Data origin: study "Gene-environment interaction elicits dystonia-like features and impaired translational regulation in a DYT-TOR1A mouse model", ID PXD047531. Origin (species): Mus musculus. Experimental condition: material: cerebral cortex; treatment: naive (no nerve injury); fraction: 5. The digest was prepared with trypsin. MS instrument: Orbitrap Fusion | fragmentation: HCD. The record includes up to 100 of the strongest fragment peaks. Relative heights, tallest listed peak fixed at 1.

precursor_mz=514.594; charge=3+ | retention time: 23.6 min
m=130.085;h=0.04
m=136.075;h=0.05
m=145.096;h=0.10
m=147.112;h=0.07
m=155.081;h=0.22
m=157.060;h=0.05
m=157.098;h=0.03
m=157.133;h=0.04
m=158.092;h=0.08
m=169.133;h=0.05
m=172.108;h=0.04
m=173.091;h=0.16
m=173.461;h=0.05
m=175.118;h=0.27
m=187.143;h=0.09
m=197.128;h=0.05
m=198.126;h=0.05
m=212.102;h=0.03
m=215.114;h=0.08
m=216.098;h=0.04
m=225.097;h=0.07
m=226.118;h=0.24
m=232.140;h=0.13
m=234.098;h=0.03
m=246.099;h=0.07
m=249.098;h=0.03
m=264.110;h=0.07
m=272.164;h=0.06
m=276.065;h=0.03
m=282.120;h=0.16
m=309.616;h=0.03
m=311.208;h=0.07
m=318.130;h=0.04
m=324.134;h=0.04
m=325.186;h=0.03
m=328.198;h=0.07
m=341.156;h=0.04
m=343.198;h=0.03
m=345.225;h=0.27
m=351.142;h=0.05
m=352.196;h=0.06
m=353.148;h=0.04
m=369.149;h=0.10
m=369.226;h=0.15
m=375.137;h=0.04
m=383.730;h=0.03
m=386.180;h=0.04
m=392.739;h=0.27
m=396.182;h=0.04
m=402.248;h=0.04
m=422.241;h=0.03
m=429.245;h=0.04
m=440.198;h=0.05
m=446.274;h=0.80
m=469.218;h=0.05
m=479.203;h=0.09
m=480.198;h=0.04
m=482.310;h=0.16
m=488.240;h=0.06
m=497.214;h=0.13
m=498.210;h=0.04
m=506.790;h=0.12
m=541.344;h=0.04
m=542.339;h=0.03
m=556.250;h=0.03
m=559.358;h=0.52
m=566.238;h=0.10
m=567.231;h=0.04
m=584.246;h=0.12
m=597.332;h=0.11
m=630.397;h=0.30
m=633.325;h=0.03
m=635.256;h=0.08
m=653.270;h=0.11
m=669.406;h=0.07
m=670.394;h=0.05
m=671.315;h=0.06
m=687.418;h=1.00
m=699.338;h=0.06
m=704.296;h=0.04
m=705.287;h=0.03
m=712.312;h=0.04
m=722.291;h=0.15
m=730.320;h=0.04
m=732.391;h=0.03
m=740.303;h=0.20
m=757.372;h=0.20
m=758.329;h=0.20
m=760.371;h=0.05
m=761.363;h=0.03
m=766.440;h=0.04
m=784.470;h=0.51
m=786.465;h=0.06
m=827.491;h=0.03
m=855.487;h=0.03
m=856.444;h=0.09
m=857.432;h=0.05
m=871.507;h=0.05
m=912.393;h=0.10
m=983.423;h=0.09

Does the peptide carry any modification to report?
Modifications to report: none.

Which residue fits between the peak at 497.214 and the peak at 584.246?
Between the peaks lies a gap of 87.032, matching serine (S), for which the residue mass is 87.032.

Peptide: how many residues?
It contains 16 residues.

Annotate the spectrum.
m/z 155.081: PG internal
m/z 158.092: y1-17
m/z 175.118: y1
m/z 215.114: y2-17
m/z 216.098: SQ internal
m/z 225.097: SH internal
m/z 226.118: PGA internal
m/z 232.140: y2
m/z 264.110: b3-18
m/z 282.120: b3
m/z 328.198: y3-17
m/z 341.156: a4
m/z 343.198: GALT internal
m/z 345.225: y3
m/z 351.142: b4-18
m/z 369.149: b4
m/z 383.730: y8-18(2+)
m/z 392.739: y8(2+)
m/z 429.245: y4-17
m/z 446.274: y4
m/z 469.218: a5
m/z 479.203: b5-18
m/z 497.214: b5
m/z 541.344: y5-18
m/z 542.339: y5-17
m/z 556.250: a6
m/z 559.358: y5
m/z 566.238: b6-18
m/z 584.246: b6
m/z 630.397: y6
m/z 653.270: b7-18
m/z 669.406: y7-18
m/z 670.394: y7-17
m/z 687.418: y7
m/z 740.303: b8-18
m/z 784.470: y8
m/z 871.507: y9
m/z 912.393: b10
m/z 983.423: b11

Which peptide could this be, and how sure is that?
GSHSQSSSPGALTLGR (secure)

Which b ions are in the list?
b3, b4, b5, b6, b10 and b11.

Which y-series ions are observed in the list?
y1, y2, y3, y4, y5, y6, y7, y8 and y9.

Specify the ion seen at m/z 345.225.
m/z 345.225 is labelled y3, which refers to the last 3 residues (LGR), charge 1+.